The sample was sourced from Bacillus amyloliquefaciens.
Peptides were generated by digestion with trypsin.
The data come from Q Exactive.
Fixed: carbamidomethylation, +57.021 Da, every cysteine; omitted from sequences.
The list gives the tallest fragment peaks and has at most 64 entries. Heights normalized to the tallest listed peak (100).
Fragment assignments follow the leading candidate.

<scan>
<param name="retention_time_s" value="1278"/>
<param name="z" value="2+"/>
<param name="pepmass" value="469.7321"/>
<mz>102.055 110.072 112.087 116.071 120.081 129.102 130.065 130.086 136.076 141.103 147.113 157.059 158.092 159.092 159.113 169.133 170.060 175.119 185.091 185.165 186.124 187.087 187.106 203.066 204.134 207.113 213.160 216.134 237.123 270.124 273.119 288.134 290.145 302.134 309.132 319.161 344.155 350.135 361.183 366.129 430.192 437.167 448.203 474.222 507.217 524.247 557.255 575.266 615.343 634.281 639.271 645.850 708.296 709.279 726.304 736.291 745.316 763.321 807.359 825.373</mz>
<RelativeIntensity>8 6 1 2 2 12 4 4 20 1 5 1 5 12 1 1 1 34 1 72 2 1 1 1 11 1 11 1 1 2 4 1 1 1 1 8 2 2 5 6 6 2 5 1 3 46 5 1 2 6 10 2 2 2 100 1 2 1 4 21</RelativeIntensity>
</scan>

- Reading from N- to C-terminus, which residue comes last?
  Arginine [R].

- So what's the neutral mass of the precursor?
  Evaluating 2 × (m/z − 1.00728) gives 937.450 Da.

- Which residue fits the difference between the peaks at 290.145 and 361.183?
  For a gap of 71.038, the match is alanine (A), with residue mass 71.037.

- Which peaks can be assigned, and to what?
  imm R-17 (112.087) | imm Y (136.076) | y1-17 (158.092) | int. VS-28 (159.113) | y1 (175.119) | a2 (185.165) | int. VS (187.106) | int. SD (203.066) | b2 (213.160) | y2-17 (273.119) | y2 (290.145) | int. VSD (302.134) | y3-17 (344.155) | int. DYA (350.135) | y3 (361.183) | int. SDY (366.129) | int. SDYA (437.167) | y4-17 (507.217) | y4 (524.247) | y5 (639.271) | y6-18 (708.296) | y6-17 (709.279) | y6 (726.304) | y7-18 (807.359) | y7 (825.373)

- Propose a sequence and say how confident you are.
  IVSDYADR, probability 0.99

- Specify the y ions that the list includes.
  y1, y2, y3, y4, y5, y6 and y7.